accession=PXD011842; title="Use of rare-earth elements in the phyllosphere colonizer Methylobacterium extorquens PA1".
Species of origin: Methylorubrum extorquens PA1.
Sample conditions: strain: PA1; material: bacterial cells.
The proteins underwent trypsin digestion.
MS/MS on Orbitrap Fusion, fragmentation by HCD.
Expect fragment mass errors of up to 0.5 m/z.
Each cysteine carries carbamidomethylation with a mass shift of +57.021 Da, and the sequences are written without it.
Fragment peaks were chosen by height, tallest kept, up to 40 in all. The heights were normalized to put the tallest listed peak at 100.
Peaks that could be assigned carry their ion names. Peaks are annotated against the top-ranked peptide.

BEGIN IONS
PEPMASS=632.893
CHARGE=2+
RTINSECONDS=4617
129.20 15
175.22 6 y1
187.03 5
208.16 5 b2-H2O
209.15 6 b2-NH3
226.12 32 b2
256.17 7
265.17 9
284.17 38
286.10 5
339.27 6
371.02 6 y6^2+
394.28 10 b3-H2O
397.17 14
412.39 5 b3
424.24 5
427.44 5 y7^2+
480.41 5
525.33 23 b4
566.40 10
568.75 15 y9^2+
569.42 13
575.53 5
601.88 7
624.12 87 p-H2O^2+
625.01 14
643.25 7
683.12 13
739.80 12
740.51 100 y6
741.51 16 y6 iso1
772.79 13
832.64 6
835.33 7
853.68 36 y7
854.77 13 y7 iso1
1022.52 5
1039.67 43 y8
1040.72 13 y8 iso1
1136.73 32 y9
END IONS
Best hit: KPWLPLELLR, probability 0.99
Mods: none
Chemical formula: C62H101N15O13
Calculated monoisotopic mass: 1263.7703 Da
Backbone bonds with an ion: 5 of 9
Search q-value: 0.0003
Observed mass: 1263.771 Da
Order not fixed by the main ion series: P5-L9